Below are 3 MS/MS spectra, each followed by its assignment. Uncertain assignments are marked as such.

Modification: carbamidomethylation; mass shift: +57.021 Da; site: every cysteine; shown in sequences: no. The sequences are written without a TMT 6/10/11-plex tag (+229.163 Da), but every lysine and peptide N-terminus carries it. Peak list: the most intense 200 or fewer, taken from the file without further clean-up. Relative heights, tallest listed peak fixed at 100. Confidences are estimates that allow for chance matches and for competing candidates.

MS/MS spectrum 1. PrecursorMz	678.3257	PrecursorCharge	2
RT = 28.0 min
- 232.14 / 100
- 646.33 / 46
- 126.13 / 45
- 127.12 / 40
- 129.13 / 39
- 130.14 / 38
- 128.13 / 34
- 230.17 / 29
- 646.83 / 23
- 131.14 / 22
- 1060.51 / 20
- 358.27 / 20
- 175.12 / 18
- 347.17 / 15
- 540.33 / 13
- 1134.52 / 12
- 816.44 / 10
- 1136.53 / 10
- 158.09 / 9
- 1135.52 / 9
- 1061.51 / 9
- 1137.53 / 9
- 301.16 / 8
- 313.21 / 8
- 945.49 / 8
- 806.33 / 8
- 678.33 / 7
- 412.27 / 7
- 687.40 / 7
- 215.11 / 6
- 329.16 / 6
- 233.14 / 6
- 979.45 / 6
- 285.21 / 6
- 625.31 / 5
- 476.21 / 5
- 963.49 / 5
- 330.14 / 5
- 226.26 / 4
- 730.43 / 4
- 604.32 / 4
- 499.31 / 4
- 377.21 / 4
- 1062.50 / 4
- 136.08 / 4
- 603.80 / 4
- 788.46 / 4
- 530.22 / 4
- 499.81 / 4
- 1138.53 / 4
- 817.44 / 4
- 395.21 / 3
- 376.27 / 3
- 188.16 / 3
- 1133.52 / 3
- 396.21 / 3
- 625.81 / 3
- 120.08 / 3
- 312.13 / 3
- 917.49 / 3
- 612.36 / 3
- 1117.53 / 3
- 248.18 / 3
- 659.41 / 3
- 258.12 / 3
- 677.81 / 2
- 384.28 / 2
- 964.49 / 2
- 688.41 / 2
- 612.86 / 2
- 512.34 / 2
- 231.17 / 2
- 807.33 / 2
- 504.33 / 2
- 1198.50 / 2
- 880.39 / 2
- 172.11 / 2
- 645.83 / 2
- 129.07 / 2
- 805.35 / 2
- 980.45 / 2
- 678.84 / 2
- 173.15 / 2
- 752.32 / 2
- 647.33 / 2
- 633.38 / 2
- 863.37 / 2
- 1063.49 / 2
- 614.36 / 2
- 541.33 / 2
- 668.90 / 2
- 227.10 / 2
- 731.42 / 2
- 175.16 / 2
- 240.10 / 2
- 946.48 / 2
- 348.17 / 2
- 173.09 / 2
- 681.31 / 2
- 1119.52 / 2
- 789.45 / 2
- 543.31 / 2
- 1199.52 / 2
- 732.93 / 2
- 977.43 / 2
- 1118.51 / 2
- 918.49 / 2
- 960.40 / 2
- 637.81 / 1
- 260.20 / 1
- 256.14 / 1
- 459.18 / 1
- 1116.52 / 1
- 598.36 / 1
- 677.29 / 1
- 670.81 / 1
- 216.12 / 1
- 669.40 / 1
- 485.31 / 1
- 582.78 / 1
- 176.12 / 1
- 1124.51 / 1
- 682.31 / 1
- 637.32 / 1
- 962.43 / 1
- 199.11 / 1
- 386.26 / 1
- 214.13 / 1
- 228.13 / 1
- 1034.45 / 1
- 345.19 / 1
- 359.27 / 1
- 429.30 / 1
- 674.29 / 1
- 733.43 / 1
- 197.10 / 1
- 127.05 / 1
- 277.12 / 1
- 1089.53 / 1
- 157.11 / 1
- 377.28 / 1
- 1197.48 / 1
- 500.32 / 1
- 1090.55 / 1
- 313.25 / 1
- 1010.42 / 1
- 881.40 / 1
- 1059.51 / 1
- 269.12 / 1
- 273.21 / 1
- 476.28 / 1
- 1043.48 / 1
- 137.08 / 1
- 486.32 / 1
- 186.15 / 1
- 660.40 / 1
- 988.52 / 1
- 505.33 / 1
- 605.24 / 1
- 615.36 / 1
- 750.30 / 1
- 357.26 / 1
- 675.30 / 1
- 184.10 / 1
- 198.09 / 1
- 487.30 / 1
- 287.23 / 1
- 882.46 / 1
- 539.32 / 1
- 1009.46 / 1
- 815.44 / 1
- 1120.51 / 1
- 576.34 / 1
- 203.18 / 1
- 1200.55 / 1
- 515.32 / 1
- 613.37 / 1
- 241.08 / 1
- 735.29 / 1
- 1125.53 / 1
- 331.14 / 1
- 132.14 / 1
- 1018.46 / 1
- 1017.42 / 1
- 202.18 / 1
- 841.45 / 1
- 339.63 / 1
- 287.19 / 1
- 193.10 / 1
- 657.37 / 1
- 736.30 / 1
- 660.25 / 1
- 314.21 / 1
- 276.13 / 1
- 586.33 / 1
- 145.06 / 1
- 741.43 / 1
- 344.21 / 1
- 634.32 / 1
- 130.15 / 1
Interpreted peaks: 120.08 is imm(F); 126.13 is reporter ion; 127.12 is reporter ion; 128.13 is reporter ion; 129.13 is reporter ion; 130.14 is reporter ion; 131.14 is reporter ion; 132.14 is reporter ion isotope; 157.11 is y1-H2O; 158.09 is y1-NH3; 175.12 is y1; 176.12 is y1 isotope; 214.13 is y2-H2O; 215.11 is y2-NH3; 230.17 is intact tag; 231.17 is intact tag isotope; 232.14 is y2; 233.14 is y2 isotope; 329.16 is y3-H2O; 330.14 is y3-NH3; 347.17 is y3; 348.17 is y3 isotope; 377.21 is b1; 412.27 is b2-CH4SO; 459.18 is y4-NH3; 476.21 is y4; 476.28 is b2; 540.33 is b3-CH4SO; 541.33 is b3-CH4SO isotope; 576.34 is a3; 604.32 is b3; 605.24 is y5; 646.33 is prec-CH4SO²⁺; 646.83 is prec-CH4SO²⁺ isotope; 647.33 is prec-CH4SO²⁺ 2nd isotope; 678.33 is prec²⁺; 687.40 is b4-CH4SO; 688.41 is b4-CH4SO isotope; 735.29 is y6-NH3; 736.30 is y6-NH3 isotope; 752.32 is y6; 816.44 is b5-CH4SO; 817.44 is b5-CH4SO isotope; 945.49 is b6-CH4SO; 946.48 is b6-CH4SO isotope; 962.43 is y8-NH3; 979.45 is y8; 980.45 is y8 isotope; 1060.51 is b7-CH4SO; 1061.51 is b7-CH4SO isotope; 1117.53 is b8-CH4SO; 1124.51 is b7
Top hit: M[Oxidation]VQFEEN[Deamidated]GR (prob. 99%)
Precursor error: -1.6 ppm | Observed mass: 1354.637 Da | Residues the ladder does not order: none

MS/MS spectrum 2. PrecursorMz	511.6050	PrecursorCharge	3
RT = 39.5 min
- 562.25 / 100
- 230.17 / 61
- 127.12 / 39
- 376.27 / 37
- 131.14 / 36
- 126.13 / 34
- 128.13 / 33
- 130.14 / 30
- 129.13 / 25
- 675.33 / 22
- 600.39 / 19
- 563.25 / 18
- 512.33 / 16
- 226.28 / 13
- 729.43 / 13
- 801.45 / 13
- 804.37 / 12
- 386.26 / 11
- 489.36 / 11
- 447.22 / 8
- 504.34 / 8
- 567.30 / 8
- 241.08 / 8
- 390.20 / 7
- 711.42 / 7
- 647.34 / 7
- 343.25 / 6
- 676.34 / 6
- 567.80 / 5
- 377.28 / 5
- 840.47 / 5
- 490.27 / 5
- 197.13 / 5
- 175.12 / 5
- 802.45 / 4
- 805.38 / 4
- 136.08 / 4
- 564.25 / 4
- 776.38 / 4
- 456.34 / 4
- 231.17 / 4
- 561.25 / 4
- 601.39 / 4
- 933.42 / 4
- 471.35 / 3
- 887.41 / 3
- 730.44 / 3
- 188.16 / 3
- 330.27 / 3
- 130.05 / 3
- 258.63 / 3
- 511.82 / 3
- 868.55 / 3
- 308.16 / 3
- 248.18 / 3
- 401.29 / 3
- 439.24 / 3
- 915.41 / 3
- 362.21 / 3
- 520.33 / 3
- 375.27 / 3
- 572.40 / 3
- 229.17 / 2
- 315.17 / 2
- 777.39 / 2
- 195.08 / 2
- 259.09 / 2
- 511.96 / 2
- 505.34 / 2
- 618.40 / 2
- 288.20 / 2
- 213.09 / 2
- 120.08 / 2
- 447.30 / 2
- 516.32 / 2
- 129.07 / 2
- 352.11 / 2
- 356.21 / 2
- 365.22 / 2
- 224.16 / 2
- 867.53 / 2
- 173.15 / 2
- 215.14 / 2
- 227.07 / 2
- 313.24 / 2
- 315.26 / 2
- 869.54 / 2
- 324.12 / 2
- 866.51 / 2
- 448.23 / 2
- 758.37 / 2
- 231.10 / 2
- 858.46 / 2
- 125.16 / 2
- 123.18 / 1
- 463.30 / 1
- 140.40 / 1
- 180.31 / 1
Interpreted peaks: 126.13 is reporter ion; 127.12 is reporter ion; 128.13 is reporter ion; 129.13 is reporter ion; 130.14 is reporter ion; 131.14 is reporter ion; 213.09 is EE[Dehydrated]-CO internal; 230.17 is intact tag; 231.17 is intact tag isotope; 241.08 is EE[Dehydrated] internal; 356.21 is y4-H2O²⁺; 362.21 is a1; 365.22 is y4²⁺; 376.27 is y1; 377.28 is y1 isotope; 390.20 is b1; 447.22 is b2; 471.35 is y2-H2O; 489.36 is y2; 562.25 is b3; 563.25 is b3 isotope; 564.25 is b3 2nd isotope; 600.39 is y3-H2O; 601.39 is y3-H2O isotope; 618.40 is y3; 647.34 is a4; 675.33 is b4; 676.34 is b4 isotope; 711.42 is y4-H2O; 729.43 is y4; 730.44 is y4 isotope; 776.38 is a5; 804.37 is b5; 805.38 is b5 isotope; 840.47 is y5-H2O; 887.41 is a6; 915.41 is b6
Top hit: CGDLEE[Dehydrated]ELK (prob. 45%); alternatively CGDLEEE[Dehydrated]LK (prob. 40%)
Positional isomers that this scan does not fully resolve.
Observed mass: 1531.793 Da

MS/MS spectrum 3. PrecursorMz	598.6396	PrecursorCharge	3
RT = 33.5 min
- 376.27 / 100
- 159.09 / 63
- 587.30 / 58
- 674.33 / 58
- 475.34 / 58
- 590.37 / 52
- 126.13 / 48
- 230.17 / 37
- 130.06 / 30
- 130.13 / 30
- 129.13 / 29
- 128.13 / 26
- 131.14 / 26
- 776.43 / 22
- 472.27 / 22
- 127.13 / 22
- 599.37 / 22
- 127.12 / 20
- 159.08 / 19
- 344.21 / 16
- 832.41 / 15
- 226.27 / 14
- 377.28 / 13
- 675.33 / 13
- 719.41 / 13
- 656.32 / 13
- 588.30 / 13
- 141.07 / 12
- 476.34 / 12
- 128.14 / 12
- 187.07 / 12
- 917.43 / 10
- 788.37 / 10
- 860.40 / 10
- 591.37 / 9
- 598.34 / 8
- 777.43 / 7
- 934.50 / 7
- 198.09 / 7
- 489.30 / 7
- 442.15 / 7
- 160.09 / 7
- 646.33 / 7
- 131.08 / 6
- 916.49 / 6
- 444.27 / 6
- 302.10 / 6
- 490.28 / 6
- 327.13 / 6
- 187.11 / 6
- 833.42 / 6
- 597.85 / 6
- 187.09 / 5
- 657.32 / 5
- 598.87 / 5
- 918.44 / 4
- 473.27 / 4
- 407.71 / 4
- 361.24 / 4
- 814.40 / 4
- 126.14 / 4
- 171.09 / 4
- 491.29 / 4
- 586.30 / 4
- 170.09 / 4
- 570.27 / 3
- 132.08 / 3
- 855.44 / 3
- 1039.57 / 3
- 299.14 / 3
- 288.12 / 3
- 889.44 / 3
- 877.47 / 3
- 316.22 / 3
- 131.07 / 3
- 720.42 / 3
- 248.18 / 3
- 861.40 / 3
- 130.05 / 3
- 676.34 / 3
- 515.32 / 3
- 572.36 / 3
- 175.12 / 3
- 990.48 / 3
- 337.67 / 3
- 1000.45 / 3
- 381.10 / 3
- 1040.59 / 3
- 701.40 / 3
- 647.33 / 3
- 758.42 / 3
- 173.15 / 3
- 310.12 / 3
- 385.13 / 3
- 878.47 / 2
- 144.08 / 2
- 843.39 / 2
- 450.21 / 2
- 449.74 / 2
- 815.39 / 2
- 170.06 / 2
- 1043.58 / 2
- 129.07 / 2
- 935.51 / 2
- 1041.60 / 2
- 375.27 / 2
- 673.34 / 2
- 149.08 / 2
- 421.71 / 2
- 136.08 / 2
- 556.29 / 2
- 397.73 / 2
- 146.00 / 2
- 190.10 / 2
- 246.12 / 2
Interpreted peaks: 126.13 is reporter ion; 127.12 is reporter ion; 127.13 is reporter ion; 128.13 is reporter ion; 128.14 is reporter ion; 129.13 is reporter ion; 130.13 is reporter ion; 131.08 is GT-CO internal; 131.14 is reporter ion; 141.07 is GT-H2O internal; 159.08 is GT internal; 159.09 is imm(W); 160.09 is imm(W) isotope; 230.17 is intact tag; 288.12 is TGE internal; 302.10 is GED internal; 316.22 is a1; 344.21 is b1; 376.27 is y1; 377.28 is y1 isotope; 444.27 is a2; 472.27 is b2; 475.34 is y2; 476.34 is y2 isotope; 570.27 is b3-NH3; 572.36 is y3-H2O; 587.30 is b3; 588.30 is b3 isotope; 590.37 is y3; 591.37 is y3 isotope; 646.33 is a4; 656.32 is b4-H2O; 657.32 is b4-H2O isotope; 674.33 is b4; 675.33 is b4 isotope; 701.40 is y4-H2O; 719.41 is y4; 720.42 is y4 isotope; 758.42 is y5-H2O; 776.43 is y5; 777.43 is y5 isotope; 832.41 is a5; 833.42 is a5 isotope; 860.40 is b5; 877.47 is y6; 878.47 is y6 isotope; 889.44 is a6; 916.49 is y7-H2O; 917.43 is b6; 918.44 is b6 isotope; 934.50 is y7; 935.51 is y7 isotope
Top hit: NQN[Deamidated]SWGTGEDVK (prob. 99%)
Precursor error: -1.5 ppm | Observed mass: 1792.897 Da | Residues the ladder does not order: none

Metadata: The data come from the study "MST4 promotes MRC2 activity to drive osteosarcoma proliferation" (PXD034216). Sample organism: Homo sapiens. The enzyme used for digestion was trypsin. Which instrument and fragmentation? Orbitrap Fusion and HCD.